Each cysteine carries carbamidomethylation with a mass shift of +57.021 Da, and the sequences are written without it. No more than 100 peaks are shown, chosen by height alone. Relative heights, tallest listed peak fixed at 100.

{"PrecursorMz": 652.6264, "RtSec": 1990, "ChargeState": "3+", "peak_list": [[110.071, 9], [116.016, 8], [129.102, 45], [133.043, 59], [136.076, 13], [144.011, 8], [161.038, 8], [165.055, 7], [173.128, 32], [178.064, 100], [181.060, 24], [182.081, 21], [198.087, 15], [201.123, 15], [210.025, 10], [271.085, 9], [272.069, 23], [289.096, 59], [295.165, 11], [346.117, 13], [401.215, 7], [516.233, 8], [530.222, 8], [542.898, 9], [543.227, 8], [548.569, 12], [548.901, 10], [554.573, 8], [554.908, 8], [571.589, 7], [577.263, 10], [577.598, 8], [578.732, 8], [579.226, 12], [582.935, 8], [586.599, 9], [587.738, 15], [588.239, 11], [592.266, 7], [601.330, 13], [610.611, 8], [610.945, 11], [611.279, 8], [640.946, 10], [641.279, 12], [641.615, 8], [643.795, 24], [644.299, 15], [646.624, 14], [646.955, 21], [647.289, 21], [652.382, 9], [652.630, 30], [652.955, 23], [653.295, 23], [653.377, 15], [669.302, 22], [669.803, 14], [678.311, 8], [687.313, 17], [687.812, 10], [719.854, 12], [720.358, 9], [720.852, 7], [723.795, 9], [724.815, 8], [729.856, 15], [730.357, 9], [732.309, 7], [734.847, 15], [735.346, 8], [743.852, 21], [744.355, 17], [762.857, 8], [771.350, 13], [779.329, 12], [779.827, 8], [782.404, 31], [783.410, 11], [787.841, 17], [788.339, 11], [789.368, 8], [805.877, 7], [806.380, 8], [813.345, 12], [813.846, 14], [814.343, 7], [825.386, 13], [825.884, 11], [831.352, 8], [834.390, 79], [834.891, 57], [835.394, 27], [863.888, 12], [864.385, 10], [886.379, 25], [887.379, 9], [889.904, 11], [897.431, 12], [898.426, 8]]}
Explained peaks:
imm(H): 110.07
a1: 133.04
imm(Y): 136.08
int(SI-CO): 173.13
y1: 182.08
int(SI): 201.12
b2-H2O: 271.09
b2-NH3: 272.07
b2: 289.10
y2: 295.17
b3: 346.12
b9 2+: 530.22
b10-H2O 2+: 578.73
b10-NH3 2+: 579.23
b10 2+: 587.74
b10 2+ iso1: 588.24
p-H2O 3+: 646.62
p-NH3 3+: 646.96
p-NH3 3+ iso1: 647.29
p 3+: 652.63
y13 2+: 719.85
y13 2+ iso1: 720.36
b14 2+: 723.80
b15-NH3 2+: 779.33
b15-NH3 2+ iso1: 779.83
y8: 782.40
y8 iso1: 783.41
b15 2+: 787.84
b15 2+ iso1: 788.34
y15 2+: 805.88
y15 2+ iso1: 806.38
y16-H2O 2+: 825.39
y16-H2O 2+ iso1: 825.88
b16 2+: 831.35
y16 2+: 834.39
y16 2+ iso1: 834.89
y16 2+ iso2: 835.39
y17-NH3 2+: 889.90
y9: 897.43
y9 iso1: 898.43
Candidate peptides:
1. CQGGDFTRHN(deam)GTGGKSIY, 0.99
Calculated mass: 1954.8592 Da
Precursor error: -0.9 ppm
Explained intensity: 48%
Backbone bonds with an ion: 9 of 17
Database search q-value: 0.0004
Source protein: Peptidyl-prolyl cis-trans isomerase A (PPIA, P62937)
Measured neutral mass: 1954.857 Da
Stretches of unproven order: C1-Q2, G4-D5, F6-H9, G11-G14

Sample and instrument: The sample was taken from Homo sapiens. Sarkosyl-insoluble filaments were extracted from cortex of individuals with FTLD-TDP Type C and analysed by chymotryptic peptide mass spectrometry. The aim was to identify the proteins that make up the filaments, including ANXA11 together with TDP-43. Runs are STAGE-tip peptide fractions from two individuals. Proteins were digested with chymotrypsin. The fragmentation method was HCD, and the measurements were made on Q Exactive Plus.